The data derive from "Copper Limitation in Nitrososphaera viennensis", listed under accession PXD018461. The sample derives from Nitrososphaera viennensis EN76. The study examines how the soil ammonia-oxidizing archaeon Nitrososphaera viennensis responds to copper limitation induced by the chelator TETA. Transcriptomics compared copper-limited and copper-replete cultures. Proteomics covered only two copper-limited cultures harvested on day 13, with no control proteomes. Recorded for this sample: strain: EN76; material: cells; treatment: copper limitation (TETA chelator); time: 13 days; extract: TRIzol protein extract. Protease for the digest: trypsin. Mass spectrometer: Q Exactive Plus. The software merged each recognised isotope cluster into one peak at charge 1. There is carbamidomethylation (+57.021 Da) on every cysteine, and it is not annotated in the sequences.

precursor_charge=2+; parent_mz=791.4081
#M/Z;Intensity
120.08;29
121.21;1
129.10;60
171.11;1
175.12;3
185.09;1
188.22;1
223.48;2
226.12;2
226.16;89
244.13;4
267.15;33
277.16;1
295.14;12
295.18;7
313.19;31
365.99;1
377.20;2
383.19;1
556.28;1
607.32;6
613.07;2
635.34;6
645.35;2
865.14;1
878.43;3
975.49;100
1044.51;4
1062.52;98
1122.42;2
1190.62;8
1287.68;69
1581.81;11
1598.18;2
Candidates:
- FFPKSPSTALEAMR	very high
Chemical formula: C72H112N18O20S | Calculated mass: 1580.8021 Da | Error: -0.3 ppm | Cleavages seen: 7 of 13 | Source protein: Transcription regulator, TrmB (NVIE_007550, A0A060HHE0) | Residues: 57-70 | Protein's organism: Nitrososphaera viennensis | Neutral mass: 1580.802 Da | Residues the ladder does not order: S7-E11, A12-M13
Peak assignments: y9 at 975.49 | y10 at 1062.52 | PK internal at 226.16 | y12 at 1287.68 | a2 at 267.15 | PKS internal at 313.19 | F immonium at 120.08 | b2 at 295.14 | precursor at 1581.81 | y11 at 1190.62 | PKS-H2O internal at 295.18 | b5 at 607.32 | y12-H2O++ at 635.34 | y10-H2O at 1044.51 | y8 at 878.43 | y1 at 175.12 | y3 at 377.20 | SP internal at 185.09